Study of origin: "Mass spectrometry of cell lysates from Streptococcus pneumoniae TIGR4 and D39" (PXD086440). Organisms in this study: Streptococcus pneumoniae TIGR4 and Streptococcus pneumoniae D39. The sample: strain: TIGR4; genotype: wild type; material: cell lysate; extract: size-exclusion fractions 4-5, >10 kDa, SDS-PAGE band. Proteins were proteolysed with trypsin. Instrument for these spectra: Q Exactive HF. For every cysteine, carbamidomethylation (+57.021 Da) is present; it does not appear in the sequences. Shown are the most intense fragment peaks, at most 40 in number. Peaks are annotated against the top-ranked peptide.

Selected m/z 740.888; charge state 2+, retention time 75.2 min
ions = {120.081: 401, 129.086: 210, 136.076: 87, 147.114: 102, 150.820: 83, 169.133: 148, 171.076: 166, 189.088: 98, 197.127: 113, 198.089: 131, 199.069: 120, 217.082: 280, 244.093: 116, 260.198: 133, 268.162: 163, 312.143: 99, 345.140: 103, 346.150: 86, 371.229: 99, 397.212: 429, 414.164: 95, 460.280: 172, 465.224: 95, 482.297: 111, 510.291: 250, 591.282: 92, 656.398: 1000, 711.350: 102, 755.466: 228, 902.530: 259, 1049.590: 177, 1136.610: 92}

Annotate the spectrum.
147.11 y1 +K, 260.20 y2 +I, 460.28 y4 +AE, 656.40 y6 +PV, 755.47 y7 +V, 902.53 y8 +F, 1049.59 y9 +F, 217.08 b2 +TD, 345.14 b3 +Q, 371.23 y3-H2O, 199.07 b2-H2O, 414.16 b4-H2O, 189.09 a2, 169.13 int(VP-CO), 197.13 int(VP), 244.09 int(DQ), 510.29 int(PVAEI), 120.08 imm. F

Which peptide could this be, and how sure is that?
TDQSFFVPVAEIK
P(correct): 99%

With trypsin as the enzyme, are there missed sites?
Zero.

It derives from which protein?
site-specific DNA-methyltransferase (adenine-specific) (SPD_0782, A0A0H2ZMF0, Streptococcus pneumoniae), residues 435 to 447.

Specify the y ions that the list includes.
y1, y2, y4, y6, y7, y8 and y9.

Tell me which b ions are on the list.
b2 and b3.